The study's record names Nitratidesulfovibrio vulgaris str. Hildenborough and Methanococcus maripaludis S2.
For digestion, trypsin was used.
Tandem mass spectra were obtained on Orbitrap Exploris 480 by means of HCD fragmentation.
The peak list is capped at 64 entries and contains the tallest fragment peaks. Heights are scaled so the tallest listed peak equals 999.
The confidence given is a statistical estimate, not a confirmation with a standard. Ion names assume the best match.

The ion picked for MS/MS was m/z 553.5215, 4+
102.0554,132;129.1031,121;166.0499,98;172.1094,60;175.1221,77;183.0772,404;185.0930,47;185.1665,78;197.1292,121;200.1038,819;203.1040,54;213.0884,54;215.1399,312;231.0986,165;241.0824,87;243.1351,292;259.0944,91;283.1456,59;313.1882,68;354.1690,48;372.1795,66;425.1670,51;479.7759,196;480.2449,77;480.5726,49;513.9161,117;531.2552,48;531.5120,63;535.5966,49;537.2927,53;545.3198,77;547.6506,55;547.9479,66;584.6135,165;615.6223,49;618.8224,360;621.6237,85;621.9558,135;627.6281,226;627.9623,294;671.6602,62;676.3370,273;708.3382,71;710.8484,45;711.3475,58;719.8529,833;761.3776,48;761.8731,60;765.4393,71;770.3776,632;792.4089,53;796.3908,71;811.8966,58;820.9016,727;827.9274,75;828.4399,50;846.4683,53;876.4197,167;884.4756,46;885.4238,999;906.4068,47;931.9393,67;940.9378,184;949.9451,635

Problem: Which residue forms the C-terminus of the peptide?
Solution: That is arginine (R).

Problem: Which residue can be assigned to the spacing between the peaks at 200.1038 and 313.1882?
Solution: Difference 113.0844, in line with leucine or isoleucine (L/I) (residue mass 113.0841).

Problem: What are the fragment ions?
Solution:
* 175.12 = y1 +R
* 479.78 = y7²⁺
* 537.29 = y8²⁺ +D
* 618.82 = y9²⁺ +Y
* 676.34 = y10²⁺ +D
* 719.85 = y11²⁺ +S
* 770.38 = y12²⁺ +T
* 513.92 = y12³⁺
* 820.90 = y13²⁺ +T
* 885.42 = y14²⁺ +E
* 949.95 = y15²⁺ +E
* 200.10 = b2 +AQ
* 313.19 = b3 +I
* 710.85 = y11-H2O²⁺
* 761.38 = y12-H2O²⁺
* 811.90 = y13-H2O²⁺
* 876.42 = y14-H2O²⁺
* 940.94 = y15-H2O²⁺
* 183.08 = b2-NH3
* 172.11 = a2
* 185.09 = internal-TT-H2O
* 203.10 = internal-TT
* 213.09 = internal-ET-H2O
* 215.14 = internal-IE-CO
* 231.10 = internal-ET
* 241.08 = internal-EE-H2O
* 243.14 = internal-IE
* 259.09 = internal-EE
* 354.17 = internal-IEE-H2O
* 372.18 = internal-IEE
* 102.06 = imm(E)
* 711.35 = y11-H2O²⁺ 13C
* 761.87 = y12-H2O²⁺ 13C

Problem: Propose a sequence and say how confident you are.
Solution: AQIEETTSDYDREKLQER [0.99]